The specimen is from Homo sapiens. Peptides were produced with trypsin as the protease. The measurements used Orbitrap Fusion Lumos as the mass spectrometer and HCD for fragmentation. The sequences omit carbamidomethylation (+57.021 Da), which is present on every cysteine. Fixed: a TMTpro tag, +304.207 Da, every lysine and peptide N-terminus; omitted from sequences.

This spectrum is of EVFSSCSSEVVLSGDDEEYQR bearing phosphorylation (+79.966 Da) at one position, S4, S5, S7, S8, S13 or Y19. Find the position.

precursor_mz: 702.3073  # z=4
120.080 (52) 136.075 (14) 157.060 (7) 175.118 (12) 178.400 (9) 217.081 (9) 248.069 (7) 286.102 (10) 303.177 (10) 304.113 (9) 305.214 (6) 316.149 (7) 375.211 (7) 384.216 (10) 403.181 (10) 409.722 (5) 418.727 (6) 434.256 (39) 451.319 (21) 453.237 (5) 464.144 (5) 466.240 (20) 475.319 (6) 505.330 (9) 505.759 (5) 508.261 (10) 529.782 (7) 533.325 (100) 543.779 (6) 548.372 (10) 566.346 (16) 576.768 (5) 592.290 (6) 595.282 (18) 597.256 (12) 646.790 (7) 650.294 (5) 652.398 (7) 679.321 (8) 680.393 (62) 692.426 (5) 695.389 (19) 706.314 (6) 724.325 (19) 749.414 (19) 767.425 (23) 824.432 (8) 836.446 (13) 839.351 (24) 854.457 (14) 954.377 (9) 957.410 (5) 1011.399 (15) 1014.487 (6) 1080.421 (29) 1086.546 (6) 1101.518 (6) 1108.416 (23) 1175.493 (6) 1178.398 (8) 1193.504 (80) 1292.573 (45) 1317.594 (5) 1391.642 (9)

Answer: S13 (EVFSSCSSEVVLS(ph)GDDEEYQR). S13 accounts for y9 at 1178.398 and b9 at 1317.594, which S8 cannot do. A modification at S13 accounts for b7 at 1101.518, y9 at 1178.398 and b9 at 1317.594, whereas one at S7 does not. y3 at 466.240, y5 at 724.325 and y6 at 839.351 can be explained by S13 but not by Y19.

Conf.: almost certain
Fragment matches: Imm-F 120.080, Imm-Y 136.075, y1 175.118, SE internal 217.081, SC internal 248.069, SSE-H2O internal 286.102, y2 303.177, SSE internal 304.113, tag ion 305.214, SEV internal 316.149, SSEV internal 403.181, b1 434.256, CSSE internal 464.144, y3 466.240, a2 505.330, b2 533.325, y4 595.282, y10-H3PO4++ 597.256, y11-H3PO4++ 646.790, a3 652.398, b3 680.393, y5-H2O 706.314, y5 724.325, b4-H2O 749.414, b4 767.425, b5-H2O 836.446, y6 839.351, b5 854.457, y7 954.377, y8 1011.399, b6 1014.487, y9-H3PO4 1080.421, b7 1101.518, y9 1178.398, y10-H3PO4 1193.504, y11-H3PO4 1292.573, b9 1317.594, y12-H3PO4 1391.642